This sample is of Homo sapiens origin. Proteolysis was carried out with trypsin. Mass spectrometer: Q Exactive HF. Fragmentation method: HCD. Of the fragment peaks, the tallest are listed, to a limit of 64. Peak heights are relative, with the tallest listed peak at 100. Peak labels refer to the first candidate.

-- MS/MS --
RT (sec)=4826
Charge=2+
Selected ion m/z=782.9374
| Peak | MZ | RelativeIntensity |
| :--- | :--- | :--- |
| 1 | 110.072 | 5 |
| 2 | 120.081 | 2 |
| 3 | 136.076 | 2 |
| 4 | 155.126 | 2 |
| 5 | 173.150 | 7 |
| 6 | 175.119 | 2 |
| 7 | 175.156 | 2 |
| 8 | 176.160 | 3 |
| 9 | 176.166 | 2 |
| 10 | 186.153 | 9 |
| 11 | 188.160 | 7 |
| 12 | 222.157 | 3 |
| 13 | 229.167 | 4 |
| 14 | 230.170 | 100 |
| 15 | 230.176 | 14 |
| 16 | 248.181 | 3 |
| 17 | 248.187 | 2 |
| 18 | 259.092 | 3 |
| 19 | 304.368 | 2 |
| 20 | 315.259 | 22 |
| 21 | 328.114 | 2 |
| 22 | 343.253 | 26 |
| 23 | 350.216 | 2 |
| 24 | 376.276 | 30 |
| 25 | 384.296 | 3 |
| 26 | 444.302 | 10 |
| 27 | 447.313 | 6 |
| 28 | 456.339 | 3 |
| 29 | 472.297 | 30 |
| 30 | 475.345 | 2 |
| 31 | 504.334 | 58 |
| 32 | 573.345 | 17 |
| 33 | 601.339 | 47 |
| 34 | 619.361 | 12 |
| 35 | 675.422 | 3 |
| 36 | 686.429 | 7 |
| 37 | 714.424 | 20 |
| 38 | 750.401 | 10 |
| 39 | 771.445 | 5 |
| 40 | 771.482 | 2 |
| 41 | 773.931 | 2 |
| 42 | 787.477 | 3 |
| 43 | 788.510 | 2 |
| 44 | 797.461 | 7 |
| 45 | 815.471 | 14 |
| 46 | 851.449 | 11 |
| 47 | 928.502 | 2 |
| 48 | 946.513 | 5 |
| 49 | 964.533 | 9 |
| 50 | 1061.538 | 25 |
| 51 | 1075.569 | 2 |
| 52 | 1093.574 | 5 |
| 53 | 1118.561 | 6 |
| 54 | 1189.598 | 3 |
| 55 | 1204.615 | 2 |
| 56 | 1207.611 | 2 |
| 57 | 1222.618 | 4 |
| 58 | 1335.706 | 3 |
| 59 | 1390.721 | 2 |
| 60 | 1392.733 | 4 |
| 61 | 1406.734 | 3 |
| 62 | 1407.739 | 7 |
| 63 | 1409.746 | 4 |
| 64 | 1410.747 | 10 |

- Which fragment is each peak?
  376.276 (y1), 447.313 (y2), 504.334 (y3), 619.361 (y4), 750.401 (y5), 851.449 (y6), 964.533 (y7), 1093.574 (y8), 1222.618 (y9), 343.253 (b1), 472.297 (b2), 601.339 (b3), 714.424 (b4), 815.471 (b5), 946.513 (b6), 1061.538 (b7), 1118.561 (b8), 1189.598 (b9), 1075.569 (y8-H2O), 1204.615 (y9-H2O), 797.461 (b5-H2O), 928.502 (b6-H2O), 315.259 (a1), 444.302 (a2), 573.345 (a3), 686.429 (a4), 787.477 (a5), 773.931 (precursor-H2O^2), 259.092 (EE internal), 230.170 (tag ion)

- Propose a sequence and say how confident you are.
  [TMT6plex]-LEELTMDGAK[TMT6plex]
Reliability: near certain, 99%
Runners-up: -

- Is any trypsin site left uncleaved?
  No.

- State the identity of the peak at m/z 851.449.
  m/z 851.449, ion y6, the last 6 residues (TMDGAK), charge 1+.

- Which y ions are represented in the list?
  y1, y2, y3, y4, y5, y6, y7, y8 and y9.

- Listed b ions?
  b1, b2, b3, b4, b5, b6, b7, b8 and b9.